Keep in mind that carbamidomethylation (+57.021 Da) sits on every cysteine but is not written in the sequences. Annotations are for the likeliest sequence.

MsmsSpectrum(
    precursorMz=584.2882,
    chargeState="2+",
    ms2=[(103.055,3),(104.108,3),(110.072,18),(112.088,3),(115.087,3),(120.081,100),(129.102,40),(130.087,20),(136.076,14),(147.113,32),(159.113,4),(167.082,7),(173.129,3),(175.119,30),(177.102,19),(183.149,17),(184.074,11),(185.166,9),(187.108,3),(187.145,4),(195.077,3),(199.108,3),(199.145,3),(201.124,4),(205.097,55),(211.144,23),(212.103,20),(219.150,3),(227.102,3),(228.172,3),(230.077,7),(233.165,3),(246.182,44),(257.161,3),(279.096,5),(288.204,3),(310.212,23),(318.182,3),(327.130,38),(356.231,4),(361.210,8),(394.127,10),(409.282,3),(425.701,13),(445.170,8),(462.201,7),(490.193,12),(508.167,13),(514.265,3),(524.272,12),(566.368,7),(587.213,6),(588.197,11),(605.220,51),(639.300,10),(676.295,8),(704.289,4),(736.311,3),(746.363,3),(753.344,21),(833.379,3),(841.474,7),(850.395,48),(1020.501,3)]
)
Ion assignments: 120.08 F immonium | 129.10 y1-H2O | 130.09 y1-NH3 | 136.08 Y immonium | 147.11 y1 | 177.10 a2 | 183.15 internal LP-CO | 205.10 b2 | 211.14 internal LP | 212.10 internal PN | 228.17 y2-H2O | 230.08 internal ND | 246.18 y2 | 279.10 internal DY | 318.18 b3 | 327.13 internal PND | 361.21 y3 | 394.13 internal DYD | 425.70 y7²⁺ | 490.19 internal PNDY | 508.17 internal NDYD | 524.27 y4 | 605.22 internal PNDYD | 639.30 y5 | 704.29 internal PNDYDV | 736.31 y6-NH3 | 753.34 y6 | 850.40 y7 | 1020.50 y9
Leading candidate: FGLPNDYDVK
Estimated confidence: 99%
Runners-up: none
Mods: none; Elemental formula: C54H78N12O17; Precursor error: +0.9 ppm; Explained intensity: 74%; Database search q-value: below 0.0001; Observed mass: 1166.562 Da; Residues whose order the peaks leave open: none

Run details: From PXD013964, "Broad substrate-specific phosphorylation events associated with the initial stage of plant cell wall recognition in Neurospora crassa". The sample derives from Neurospora crassa. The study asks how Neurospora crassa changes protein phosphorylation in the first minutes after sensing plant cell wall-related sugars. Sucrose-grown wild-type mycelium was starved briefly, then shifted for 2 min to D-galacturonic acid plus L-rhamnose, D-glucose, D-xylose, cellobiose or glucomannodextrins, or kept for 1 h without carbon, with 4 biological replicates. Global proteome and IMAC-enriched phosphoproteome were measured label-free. Recorded for this sample: strain: FGSC 2489; genotype: wild type; medium: Vogel's salts, pre-grown on 2% sucrose; treatment: D-galacturonic acid + L-rhamnose; dose: 1 mM each; time: 2 minute. The digestion used trypsin. Acquisition instrument: Q Exactive.